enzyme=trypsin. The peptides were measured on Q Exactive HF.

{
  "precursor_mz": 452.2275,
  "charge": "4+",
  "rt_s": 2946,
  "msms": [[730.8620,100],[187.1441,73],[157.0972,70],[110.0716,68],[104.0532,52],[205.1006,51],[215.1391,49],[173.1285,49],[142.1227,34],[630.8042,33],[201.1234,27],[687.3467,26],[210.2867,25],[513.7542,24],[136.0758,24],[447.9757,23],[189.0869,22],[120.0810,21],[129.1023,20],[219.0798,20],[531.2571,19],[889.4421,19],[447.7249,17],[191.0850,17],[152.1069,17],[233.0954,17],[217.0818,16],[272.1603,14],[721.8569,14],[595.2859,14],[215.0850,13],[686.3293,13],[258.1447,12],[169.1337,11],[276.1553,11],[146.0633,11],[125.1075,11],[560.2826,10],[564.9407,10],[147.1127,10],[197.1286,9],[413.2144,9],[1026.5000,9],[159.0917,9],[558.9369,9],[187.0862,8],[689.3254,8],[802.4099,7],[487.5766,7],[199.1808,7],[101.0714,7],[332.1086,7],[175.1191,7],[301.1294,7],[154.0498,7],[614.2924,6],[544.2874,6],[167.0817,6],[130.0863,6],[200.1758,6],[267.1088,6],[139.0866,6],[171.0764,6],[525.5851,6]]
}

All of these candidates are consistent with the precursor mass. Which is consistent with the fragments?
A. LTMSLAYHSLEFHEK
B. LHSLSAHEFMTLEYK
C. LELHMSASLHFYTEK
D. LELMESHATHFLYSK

LTMSLAYHSLEFHEK, listed as A.

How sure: 99%
Assigned peaks:
y1: 147.1127
y2: 276.1553
y3: 413.2144
y4: 560.2826
y5: 689.3254
y6: 802.4099
y7: 889.4421
y8: 1026.5000
y8²⁺: 513.7542
y9²⁺: 595.2859
y10²⁺: 630.8042
y11²⁺: 687.3467
y12²⁺: 730.8620
y12³⁺: 487.5766
y13³⁺: 531.2571
y14³⁺: 564.9407
b2: 215.1391
y1-H2O: 129.1023
y1-NH3: 130.0863
y2-H2O: 258.1447
y12-H2O²⁺: 721.8569
b2-H2O: 197.1286
a2: 187.1441
precursor-H2O⁴⁺: 447.7249
precursor-NH3⁴⁺: 447.9757
internal SL-CO: 173.1285
internal MS-CO: 191.0850
internal SL: 201.1234
internal TM-CO: 205.1006
internal TM-H2O: 215.0850
internal MS: 219.0798
internal TM: 233.0954
internal HE: 267.1088
internal SLA: 272.1603
internal YH: 301.1294
imm M: 104.0532
imm H: 110.0716
imm F: 120.0810
imm Y: 136.0758